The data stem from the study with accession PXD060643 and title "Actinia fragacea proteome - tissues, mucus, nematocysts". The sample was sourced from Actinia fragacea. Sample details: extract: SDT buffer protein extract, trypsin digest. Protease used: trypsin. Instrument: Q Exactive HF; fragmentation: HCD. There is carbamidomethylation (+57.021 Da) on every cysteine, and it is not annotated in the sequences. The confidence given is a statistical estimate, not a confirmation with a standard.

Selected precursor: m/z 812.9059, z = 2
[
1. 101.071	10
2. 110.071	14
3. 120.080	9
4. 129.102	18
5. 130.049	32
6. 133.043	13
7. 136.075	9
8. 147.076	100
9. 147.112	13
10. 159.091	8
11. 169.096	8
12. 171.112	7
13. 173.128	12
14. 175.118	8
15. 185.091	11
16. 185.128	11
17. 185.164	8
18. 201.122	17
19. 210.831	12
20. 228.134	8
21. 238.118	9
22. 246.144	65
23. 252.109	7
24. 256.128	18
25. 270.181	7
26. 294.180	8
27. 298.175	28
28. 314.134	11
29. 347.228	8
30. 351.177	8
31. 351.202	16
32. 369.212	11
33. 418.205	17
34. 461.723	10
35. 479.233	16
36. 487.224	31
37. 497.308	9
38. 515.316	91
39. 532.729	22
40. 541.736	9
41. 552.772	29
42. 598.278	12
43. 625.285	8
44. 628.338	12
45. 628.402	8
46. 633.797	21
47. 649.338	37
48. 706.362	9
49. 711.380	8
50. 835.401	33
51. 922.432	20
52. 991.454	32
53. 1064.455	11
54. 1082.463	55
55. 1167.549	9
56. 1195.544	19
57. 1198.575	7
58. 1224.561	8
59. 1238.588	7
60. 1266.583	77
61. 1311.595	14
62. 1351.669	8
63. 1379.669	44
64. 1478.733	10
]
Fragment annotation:
y1 147.076
b12 1266.583
y2 246.144
b10 1082.463
b13 1379.669
b6 649.338
b8 835.401
y1-NH3 130.049
b10-H2O++ 532.729
b12++ 633.797
b9 922.432
b11 1195.544
b8++ 418.205
b4 479.233
H immonium 110.071
C(cam) immonium 133.043
b11++ 598.278
b10-H2O 1064.455
internal IA 185.128
b14 1478.733
Q immonium 101.071
b9++ 461.723
b10++ 541.736
b7 706.362
a11 1167.549
y2-H2O 228.134
a13 1351.669
b3 351.177
b12-NH3++ 625.285
a12 1238.588
b2 252.109
internal GL 171.112
Suggested sequence: HNVQGLGESCIALVQ
Match confidence: near certain, 99%
Chemical formula: C68H113N21O23S | Monoisotopic mass: 1623.8039 Da | Precursor error: -4.1 ppm | Share of listed intensity explained: 59% | Backbone bonds with an ion: 12 of 14 | From protein: Talin-2-like (LOC116304195, A0A6P8IU60) | Protein positions: 1945-1959 | Termini: one end was not made by the enzyme | Order not shown by the fragments: H1-N2, G5-L6